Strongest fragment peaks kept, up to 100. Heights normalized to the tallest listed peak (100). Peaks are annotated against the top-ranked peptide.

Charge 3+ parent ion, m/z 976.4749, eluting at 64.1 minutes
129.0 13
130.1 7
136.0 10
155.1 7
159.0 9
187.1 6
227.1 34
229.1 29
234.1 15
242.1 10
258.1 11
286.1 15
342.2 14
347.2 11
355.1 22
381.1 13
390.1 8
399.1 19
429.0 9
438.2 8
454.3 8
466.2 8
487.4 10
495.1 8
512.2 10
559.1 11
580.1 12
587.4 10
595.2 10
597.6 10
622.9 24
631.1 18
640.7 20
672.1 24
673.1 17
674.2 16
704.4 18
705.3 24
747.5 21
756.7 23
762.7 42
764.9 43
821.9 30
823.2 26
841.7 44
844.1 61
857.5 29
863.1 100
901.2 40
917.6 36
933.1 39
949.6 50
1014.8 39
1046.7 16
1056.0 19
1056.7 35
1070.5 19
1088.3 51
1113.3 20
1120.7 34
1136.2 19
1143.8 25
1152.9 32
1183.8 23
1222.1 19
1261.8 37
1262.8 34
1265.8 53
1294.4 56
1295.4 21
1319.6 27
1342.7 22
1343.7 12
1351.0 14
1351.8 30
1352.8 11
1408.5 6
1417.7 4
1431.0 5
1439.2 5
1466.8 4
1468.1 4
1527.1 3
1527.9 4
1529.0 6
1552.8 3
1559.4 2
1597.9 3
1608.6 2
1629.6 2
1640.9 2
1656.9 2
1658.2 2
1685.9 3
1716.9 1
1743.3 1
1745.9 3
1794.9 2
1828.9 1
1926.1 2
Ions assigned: {"863.1": "y(23)^3", "844.1": "y(22)^3", "1088.3": "y(19)^2", "901.2": "b(17)^2 or y(24)^3", "1014.8": "y(18)^2", "227.1": "b(2)", "857.5": "b(16)^2", "672.1": "y(12)^2", "1342.7": "y(12)", "1070.5": "y(8)", "399.1": "b(4)", "234.1": "y(2)", "1351.0": "y(24)^2", "342.2": "b(3)", "381.1": "b(4)-H2O", "129.0": "y(1)-H2O", "1343.7": "y(12) M+1", "347.2": "y(3)", "136.0": "Imm-Y", "1527.9": "y(14)", "1656.9": "y(15)"}
Match: (ac)-ALDGPEQM(ox)ELEEGKAGSGLRQYYLSK
How sure: secure
Modified residues: acetylation on the N-terminus and oxidation on M8; Calculated monoisotopic mass: 2926.4019 Da; Share of listed intensity explained: 29%; Cleavages seen: 12 of 25; Precursor neutral mass: 2926.403 Da

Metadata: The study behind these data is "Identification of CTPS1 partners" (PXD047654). organism=Homo sapiens. The sample: strain: HEK293T; material: cells; extract: GFP-Trap immunoprecipitate, on-bead tryptic digest. The protease here was trypsin. Mass spectrometer Orbitrap Fusion, fragmentation HCD. Fragment masses are of low resolution, good to about 0.5 m/z.